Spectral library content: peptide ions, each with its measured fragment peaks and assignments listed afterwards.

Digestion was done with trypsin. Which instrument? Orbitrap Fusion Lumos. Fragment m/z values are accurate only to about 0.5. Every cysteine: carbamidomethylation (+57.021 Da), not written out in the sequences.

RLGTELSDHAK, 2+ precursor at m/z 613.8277
355.26	15	y3
418.29	18	?
482.05	10	?
491.42	20	?
496.57	13	?
499.34	8	?
505.42	47	b9++
509.10	9	?
511.28	13	?
517.37	6	?
521.40	12	?
526.66	12	?
529.41	7	a5
532.17	8	?
539.07	10	?
540.95	35	b10++
543.42	8	?
546.92	9	?
549.99	22	?
552.01	12	?
553.07	8	?
555.46	9	?
557.44	11	b5 or y5
560.98	30	?
565.99	7	?
571.02	7	?
574.09	7	?
584.41	7	?
586.34	7	?
592.04	9	?
595.57	13	?
596.43	21	?
599.54	7	?
604.83	100	parent-H2O++
670.42	7	?
799.49	7	y7
855.55	7	b8-NH3
872.47	63	b8
1009.56	22	b9
1080.75	7	b10
How sure: 98%

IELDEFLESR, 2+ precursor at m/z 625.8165
210.12	2	?
215.15	16	a2
243.16	22	b2
262.15	5	y2
358.25	3	?
391.27	7	y3
439.02	2	?
469.29	3	?
487.22	3	y4-NH3
504.36	10	y4
505.33	4	y4 M+1
512.45	3	?
529.82	3	?
534.79	2	?
546.96	3	?
561.37	4	?
564.25	2	?
566.77	3	?
580.55	3	?
589.98	4	?
591.14	2	?
598.48	2	?
608.13	11	?
609.05	2	?
616.43	3	?
617.99	2	?
634.40	3	y5-NH3
644.57	2	?
651.45	21	y5
762.54	2	y6-H2O
780.42	21	y6
869.19	3	?
877.47	3	y7-H2O
890.54	3	?
895.48	55	y7
990.55	3	y8-H2O
1008.56	100	y8
1019.60	3	?
1119.57	6	y9-H2O
1137.57	29	y9
How sure: 99%

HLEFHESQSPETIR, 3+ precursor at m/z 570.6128
251.25	16	b2
308.32	19	y5++
318.77	25	?
332.85	33	b5++
383.32	14	?
397.38	56	b6++
432.01	22	?
440.63	34	b7++
441.39	19	?
449.35	15	?
481.83	16	?
495.94	26	b8-H2O++
504.95	33	b8++
527.37	28	b4
530.39	16	?
531.36	29	?
539.43	24	b9-H2O++
543.51	15	?
548.43	36	b9++
559.25	16	?
561.44	23	?
564.94	100	parent-H2O+++
592.52	22	y10++
603.11	18	?
615.41	86	y5
656.48	15	?
658.56	21	?
664.34	24	b5
667.44	21	?
702.42	90	y6
721.58	22	y12-H2O++
723.64	14	?
730.59	27	y12++
778.13	20	y13-H2O++
787.11	49	y13++
793.42	16	b6
830.48	44	y7
917.54	89	y8
976.60	18	?
1046.56	45	y9
How sure: 99%

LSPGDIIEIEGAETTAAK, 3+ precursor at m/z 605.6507
173.07	14	a2
383.19	20	?
390.45	15	?
394.01	16	?
428.17	15	?
464.42	14	?
472.23	24	?
475.21	17	?
491.26	27	y5
496.47	23	?
513.20	14	?
525.37	17	b10-H2O++
542.07	16	?
544.85	15	?
552.23	15	?
560.28	21	y11++
562.32	16	?
565.92	20	?
569.25	16	?
570.07	22	?
574.65	21	?
583.54	44	b6
587.39	78	?
588.30	37	?
620.39	24	y6
625.36	41	?
664.40	15	y13-H2O++
696.41	19	b7
738.46	32	?
748.42	100	y8
779.49	21	?
781.59	14	?
808.18	19	y16++
825.47	39	b8
851.50	22	y17++
859.46	22	y9-H2O
877.50	72	y9
938.61	17	b9
990.53	24	y10
1119.61	22	y11
How sure: 99%